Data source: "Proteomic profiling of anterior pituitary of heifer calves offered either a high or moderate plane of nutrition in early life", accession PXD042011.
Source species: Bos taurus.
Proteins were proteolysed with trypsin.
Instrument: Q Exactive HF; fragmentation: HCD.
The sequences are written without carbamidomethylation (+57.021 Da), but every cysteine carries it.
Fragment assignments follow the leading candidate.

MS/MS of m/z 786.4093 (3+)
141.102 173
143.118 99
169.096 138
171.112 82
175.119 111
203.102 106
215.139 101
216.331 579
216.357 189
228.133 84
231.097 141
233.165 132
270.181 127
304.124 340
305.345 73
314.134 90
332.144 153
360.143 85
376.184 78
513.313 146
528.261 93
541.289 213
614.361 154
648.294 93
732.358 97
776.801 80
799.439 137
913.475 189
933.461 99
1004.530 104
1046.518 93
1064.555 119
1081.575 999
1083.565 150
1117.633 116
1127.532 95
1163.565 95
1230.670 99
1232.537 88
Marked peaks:
| m/z | ion |
|---|---|
| 175.119 | y1 +R |
| 513.313 | y4 +PIQ |
| 614.361 | y5 +T |
| 799.439 | y7 +GQ |
| 913.475 | y8 +N |
| 1081.575 | y10 +PA |
| 541.289 | y10^2 |
| 231.097 | b2 +TE |
| 332.144 | b3 +T |
| 1163.565 | b11 |
| 1064.555 | y10-NH3 |
| 1004.530 | y19-H2O^2 |
| 314.134 | b3-H2O |
| 528.261 | b5-H2O |
| 732.358 | b7-H2O |
| 203.102 | a2 |
| 141.102 | int. PA-CO |
| 169.096 | int. PA |
| 215.139 | int. TI |
| 228.133 | int. QV |
Candidate: TETITGFQVDAIPANGQTPIQR
Confidence: fairly high
Modifications: none; Elemental formula: C102H165N29O35; Theoretical neutral mass: 2356.2023 Da; Error: +1.6 ppm; Matched intensity: 56%; Bonds covered: 9 of 21; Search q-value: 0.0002; Precursor neutral mass: 2356.206 Da; Residues the ladder does not order: T1-E2, I4-A11, P13-A14, G16-Q17, P19-Q21